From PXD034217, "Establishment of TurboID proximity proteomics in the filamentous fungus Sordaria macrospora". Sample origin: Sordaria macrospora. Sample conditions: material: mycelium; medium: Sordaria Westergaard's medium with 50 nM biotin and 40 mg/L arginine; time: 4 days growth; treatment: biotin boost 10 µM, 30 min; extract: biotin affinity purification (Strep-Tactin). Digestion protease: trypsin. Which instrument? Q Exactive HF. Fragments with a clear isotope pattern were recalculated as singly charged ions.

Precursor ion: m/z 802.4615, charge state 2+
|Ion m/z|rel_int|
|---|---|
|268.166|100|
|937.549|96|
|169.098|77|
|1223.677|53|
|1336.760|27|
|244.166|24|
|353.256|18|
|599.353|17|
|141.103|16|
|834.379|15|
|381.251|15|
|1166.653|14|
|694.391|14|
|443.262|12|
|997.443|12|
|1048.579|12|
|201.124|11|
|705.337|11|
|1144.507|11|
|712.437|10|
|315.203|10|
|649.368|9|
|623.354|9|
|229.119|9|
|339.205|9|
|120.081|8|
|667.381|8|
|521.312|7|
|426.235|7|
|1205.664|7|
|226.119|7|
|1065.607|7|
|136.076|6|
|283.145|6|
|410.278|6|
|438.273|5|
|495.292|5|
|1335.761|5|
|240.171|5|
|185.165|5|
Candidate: PAVIGTQPQLGVQAPK, 99%
Calculated monoisotopic mass: 1602.9093 Da
Precursor mass error: -0.6 ppm
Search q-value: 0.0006
From protein: Branched-chain-amino-acid aminotransferase (SMACR_05595, A0A8S8ZEV9)
Species: Sordaria macrospora
Residues whose order the peaks leave open: P1-A2, P8-Q9, G11-V12, P15-K16
Interpreted peaks: 141.103 -> a2 | 169.098 -> b2 | 226.119 -> internal QP | 240.171 -> a3 | 244.166 -> y2 | 268.166 -> b3 | 315.203 -> y3 | 339.205 -> internal PQL | 353.256 -> a4 | 381.251 -> b4 | 410.278 -> a5 | 426.235 -> y4-NH3 | 438.273 -> b5 | 443.262 -> y4 | 495.292 -> internal PQLGV | 521.312 -> b6-H2O | 599.353 -> y6 | 623.354 -> internal PQLGVQ | 649.368 -> b7-H2O | 667.381 -> b7 | 712.437 -> y7 | 937.549 -> y9 | 1048.579 -> y10-NH3 | 1065.607 -> y10 | 1166.653 -> y11 | 1205.664 -> y12-H2O | 1223.677 -> y12 | 1336.760 -> y13